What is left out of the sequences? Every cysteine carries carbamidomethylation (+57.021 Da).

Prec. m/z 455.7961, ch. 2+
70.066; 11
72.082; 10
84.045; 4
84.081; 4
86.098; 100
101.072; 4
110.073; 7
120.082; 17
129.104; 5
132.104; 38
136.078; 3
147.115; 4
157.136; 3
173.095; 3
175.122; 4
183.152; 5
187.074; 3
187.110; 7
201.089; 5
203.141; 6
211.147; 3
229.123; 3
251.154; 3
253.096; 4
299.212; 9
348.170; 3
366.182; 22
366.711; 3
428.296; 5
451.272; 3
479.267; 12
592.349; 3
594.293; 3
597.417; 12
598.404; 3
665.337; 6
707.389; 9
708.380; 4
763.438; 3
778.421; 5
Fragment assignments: none
Peptide call: unassigned
Neutral mass: 909.578 Da

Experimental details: The sample was sourced from Homo sapiens. Digestion enzyme: trypsin. Spectra were recorded on Q Exactive using HCD fragmentation.